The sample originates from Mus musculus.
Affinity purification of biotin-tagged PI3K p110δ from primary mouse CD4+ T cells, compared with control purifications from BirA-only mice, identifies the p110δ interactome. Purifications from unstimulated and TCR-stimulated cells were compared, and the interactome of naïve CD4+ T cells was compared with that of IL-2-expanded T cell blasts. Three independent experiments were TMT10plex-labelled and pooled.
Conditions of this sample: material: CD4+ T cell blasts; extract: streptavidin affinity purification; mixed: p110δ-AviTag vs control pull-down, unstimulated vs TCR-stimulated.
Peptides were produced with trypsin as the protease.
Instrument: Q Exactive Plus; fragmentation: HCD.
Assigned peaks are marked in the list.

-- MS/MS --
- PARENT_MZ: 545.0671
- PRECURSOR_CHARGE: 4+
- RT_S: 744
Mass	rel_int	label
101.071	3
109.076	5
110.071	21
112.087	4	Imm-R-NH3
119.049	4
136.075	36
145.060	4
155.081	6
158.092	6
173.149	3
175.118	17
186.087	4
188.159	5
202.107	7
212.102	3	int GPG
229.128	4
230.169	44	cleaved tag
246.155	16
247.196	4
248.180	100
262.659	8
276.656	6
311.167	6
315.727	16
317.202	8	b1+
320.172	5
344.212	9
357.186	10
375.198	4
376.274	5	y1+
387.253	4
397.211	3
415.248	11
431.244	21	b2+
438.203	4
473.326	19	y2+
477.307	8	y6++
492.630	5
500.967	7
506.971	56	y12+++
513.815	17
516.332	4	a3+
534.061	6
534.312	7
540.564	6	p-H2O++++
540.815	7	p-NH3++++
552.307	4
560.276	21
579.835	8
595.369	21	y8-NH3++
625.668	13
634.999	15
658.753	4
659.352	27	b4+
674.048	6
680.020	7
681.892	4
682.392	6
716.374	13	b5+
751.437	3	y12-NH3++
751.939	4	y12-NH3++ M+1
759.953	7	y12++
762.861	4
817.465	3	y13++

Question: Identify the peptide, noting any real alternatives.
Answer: {"(+229.16)-SNIN(+0.98)GPGTPRPLNRPK(+229.16)": 0.98}